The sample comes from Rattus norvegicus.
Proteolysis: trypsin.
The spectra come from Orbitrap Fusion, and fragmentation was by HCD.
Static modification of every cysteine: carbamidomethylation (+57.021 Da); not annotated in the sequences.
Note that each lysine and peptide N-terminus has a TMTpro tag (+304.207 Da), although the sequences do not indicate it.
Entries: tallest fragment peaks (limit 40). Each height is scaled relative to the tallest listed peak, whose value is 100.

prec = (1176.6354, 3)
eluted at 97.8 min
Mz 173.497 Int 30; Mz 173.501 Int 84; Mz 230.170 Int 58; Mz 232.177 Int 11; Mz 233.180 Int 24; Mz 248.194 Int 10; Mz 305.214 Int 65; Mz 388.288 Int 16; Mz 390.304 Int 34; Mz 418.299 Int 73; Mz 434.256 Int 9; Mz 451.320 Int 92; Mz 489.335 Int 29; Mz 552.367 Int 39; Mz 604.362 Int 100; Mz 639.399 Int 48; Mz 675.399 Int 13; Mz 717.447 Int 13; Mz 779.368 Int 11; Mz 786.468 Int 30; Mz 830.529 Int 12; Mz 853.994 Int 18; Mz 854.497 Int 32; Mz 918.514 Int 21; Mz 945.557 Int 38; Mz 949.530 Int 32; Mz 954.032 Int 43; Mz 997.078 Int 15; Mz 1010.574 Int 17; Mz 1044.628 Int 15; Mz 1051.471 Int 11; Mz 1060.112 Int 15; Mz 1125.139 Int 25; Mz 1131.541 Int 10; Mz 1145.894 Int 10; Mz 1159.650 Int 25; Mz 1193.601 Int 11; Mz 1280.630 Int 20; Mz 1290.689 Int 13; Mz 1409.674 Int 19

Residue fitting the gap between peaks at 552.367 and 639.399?
The residue mass of serine (S) is 87.032, which matches the gap of 87.032.

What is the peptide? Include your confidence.
LADLLDVDKDEALVESEDYFSTK
Certainty: 99%

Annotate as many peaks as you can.
451.320 -> y1, 552.367 -> y2, 639.399 -> y3, 786.468 -> y4, 949.530 -> y5, 1193.601 -> y7, 1280.630 -> y8, 1409.674 -> y9, 418.299 -> b1, 489.335 -> b2, 604.362 -> b3, 717.447 -> b4, 830.529 -> b5, 945.557 -> b6, 1044.628 -> b7, 1159.650 -> b8, 853.994 -> b10++, 918.514 -> b11++, 954.032 -> b12++, 1010.574 -> b13++, 1060.112 -> b14++, 390.304 -> a1, 305.214 -> tag ion, 854.497 -> b10++ M+1